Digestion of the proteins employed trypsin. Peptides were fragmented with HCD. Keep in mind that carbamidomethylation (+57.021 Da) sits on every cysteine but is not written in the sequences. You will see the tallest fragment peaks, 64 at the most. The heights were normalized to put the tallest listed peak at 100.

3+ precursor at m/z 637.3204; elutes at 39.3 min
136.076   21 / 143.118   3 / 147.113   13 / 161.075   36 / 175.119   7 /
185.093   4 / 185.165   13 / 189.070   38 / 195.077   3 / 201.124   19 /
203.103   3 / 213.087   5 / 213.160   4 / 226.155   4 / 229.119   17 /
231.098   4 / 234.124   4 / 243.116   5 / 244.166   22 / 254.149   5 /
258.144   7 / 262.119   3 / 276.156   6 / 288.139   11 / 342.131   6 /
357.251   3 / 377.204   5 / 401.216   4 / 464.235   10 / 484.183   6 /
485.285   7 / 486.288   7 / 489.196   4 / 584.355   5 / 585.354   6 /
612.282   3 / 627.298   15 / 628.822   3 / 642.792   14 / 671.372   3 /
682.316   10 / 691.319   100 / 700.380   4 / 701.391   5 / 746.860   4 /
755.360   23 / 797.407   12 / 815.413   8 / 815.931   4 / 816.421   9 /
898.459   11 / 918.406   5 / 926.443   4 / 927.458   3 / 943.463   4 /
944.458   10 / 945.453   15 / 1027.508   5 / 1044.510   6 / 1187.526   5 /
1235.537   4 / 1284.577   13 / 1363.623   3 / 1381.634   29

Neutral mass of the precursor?
Neutral mass = 3 × (m/z − 1.00728) = 1908.939 Da.

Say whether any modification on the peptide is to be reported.
No reportable modification.

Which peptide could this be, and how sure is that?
{"GMVIKPPCETGLYSTEK": "99%"}

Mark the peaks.
imm Y 136.076; y1 147.113; a2 161.075; internal VI-CO 185.165; b2 189.070; internal ET-CO 203.103; internal ET-H2O 213.087; internal VI 213.160; internal KP 226.155; internal ET 231.098; y2-H2O 258.144; y2 276.156; b3 288.139; y3 377.204; y4 464.235; internal PPCE 484.183; y5 627.298; y11++ 642.792; y12-H2O++ 682.316; y12++ 691.319; y13-NH3++ 746.860; y13++ 755.360; y7 797.407; y8 898.459; y10 1187.526; y11 1284.577; y12-H2O 1363.623; y12 1381.634

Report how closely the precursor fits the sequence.
The error is +3.6 ppm, given a calculated m/z of 637.3181.

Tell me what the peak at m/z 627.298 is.
At m/z 627.298 the ion is y5, which denotes the last 5 residues (YSTEK), charge 1+.

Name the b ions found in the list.
b2 and b3.